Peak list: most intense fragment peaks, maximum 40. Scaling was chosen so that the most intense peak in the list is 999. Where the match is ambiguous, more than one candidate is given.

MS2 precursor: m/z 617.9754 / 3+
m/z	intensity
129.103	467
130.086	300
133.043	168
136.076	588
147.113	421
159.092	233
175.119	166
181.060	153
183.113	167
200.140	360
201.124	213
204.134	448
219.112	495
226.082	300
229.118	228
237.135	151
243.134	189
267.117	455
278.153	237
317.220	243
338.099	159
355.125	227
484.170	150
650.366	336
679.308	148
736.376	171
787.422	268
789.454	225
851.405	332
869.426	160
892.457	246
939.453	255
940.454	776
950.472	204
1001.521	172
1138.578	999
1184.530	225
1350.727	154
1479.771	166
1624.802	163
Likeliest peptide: ENEELVHDVHFWIGK
Certainty: high
PTMs: none
Formula: C85H122N22O25
Monoisotopic mass: 1850.8951 Da
Precursor error: +5.0 ppm
Intensity explained: 47%
Backbone bonds with an ion: 9 of 14
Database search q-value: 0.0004
Fragment assignments:
1138.578 → y9
129.103 → y1-H2O
204.134 → y2
147.113 → y1
650.366 → y5
226.082 → b2-H2O
130.086 → y1-NH3
787.422 → y6
317.220 → y3
159.092 → imm. W
355.125 → b3-H2O
1184.530 → b10-H2O
243.134 → internal EL
1001.521 → y8
1479.771 → y12
1350.727 → y11
237.135 → internal VH
484.170 → b4-H2O

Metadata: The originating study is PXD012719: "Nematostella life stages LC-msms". The sample is from Nematostella vectensis. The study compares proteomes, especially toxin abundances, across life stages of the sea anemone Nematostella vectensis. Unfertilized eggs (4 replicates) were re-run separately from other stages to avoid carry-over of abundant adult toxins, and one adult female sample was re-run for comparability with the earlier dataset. Digestion protease: trypsin. Mass spectrometer used: Q Exactive. Fragment m/z values are singly charged equivalents where a charge could be assigned, and as recorded otherwise.